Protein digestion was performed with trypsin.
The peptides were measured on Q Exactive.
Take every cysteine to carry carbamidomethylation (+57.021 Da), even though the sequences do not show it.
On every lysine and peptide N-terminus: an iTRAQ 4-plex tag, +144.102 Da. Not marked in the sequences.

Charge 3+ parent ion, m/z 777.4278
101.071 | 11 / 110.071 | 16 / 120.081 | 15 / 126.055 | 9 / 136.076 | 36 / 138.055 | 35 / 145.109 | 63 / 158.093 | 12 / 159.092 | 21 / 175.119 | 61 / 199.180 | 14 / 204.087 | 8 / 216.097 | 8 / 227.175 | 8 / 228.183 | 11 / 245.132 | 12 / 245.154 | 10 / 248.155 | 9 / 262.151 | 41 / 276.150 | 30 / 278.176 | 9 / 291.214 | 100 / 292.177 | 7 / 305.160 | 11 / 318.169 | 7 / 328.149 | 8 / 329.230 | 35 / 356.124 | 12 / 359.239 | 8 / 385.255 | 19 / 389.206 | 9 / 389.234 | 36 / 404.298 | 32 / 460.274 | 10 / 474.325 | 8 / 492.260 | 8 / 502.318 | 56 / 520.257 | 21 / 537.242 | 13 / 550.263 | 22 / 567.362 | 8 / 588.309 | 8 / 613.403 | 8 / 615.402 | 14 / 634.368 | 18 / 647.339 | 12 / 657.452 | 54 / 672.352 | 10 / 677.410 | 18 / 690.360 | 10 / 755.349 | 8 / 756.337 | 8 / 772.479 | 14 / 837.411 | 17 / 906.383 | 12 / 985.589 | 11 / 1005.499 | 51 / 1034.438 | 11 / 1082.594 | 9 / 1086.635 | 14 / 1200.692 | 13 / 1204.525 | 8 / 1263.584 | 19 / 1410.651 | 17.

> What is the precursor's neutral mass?
2329.262 Da, from (m/z − 1.00728) × 3.

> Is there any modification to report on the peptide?
Nope.

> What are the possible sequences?
1) MILIQDGSQNTNVDKPLR | 99%

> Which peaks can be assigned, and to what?
101.071 -> immonium Q, 145.109 -> intact tag, 158.093 -> y1-17, 175.119 -> y1, 248.155 -> a1, 276.150 -> b1, 329.230 -> y4^2+, 385.255 -> y3, 389.234 -> b2, 474.325 -> a3, 502.318 -> b3, 615.402 -> b4, 657.452 -> y4, 772.479 -> y5, 985.589 -> y7, 1086.635 -> y8, 1200.692 -> y9

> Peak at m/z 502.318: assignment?
It is b3 at m/z 502.318: the first 3 residues (MIL), charge 1+.

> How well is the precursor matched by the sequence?
Expected m/z 777.4295; deviation -2.2 ppm.

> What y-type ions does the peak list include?
y1, y3, y4, y5, y7, y8 and y9.